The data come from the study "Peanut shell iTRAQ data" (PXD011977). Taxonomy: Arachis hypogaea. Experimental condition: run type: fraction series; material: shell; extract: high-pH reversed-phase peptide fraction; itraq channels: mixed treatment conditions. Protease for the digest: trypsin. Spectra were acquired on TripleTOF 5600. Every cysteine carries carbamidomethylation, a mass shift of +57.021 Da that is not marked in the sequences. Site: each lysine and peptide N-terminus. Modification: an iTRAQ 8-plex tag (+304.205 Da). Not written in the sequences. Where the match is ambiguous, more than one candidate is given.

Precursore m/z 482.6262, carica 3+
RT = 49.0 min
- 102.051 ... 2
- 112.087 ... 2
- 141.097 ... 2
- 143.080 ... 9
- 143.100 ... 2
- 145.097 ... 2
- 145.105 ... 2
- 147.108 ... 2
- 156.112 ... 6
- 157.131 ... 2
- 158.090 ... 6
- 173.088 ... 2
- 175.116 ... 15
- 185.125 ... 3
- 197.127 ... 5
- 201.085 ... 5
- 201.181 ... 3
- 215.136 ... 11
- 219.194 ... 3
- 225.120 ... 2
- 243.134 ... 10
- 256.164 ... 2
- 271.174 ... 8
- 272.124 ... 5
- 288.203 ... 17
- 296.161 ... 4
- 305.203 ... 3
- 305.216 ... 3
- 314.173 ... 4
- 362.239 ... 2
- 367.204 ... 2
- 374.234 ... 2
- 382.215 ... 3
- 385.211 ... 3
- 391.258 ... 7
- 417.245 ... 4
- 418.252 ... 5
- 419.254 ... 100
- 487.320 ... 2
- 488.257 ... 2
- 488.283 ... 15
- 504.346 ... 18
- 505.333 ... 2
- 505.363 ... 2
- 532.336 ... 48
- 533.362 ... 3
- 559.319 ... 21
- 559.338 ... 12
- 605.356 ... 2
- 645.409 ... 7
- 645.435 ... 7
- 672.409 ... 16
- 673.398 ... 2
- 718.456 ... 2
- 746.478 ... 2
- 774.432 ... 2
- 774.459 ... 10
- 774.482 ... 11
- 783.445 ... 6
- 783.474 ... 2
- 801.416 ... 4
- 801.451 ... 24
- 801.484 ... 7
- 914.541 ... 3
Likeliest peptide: NILELAAELR
P(correct): 0.99
Alternatives: n/a
Modified residues: only the fixed ones
Molecular formula: C57[13C]7H112N17[15N]O19
Bonds covered: 9 of 9
Precursor neutral mass: 1444.857 Da
Order not fixed by the main ion series: none
Annotation:
175.116: y1 +R
288.203: y2 +L
417.245: y3 +E
488.283: y4 +A
559.319: y5 +A
672.409: y6 +L
801.451: y7 +E
914.541: y8 +L
419.254: b1 +N
532.336: b2 +I
645.435: b3 +L
774.459: b4 +E
158.090: y1-NH3
271.174: y2-NH3
783.445: y7-H2O
391.258: a1
504.346: a2
143.080: internal AA
201.085: internal AE
243.134: internal LE
256.164: internal LAA
272.124: internal AAE
296.161: internal ELA-H2O
314.173: internal ELA
112.087: immonium R-NH3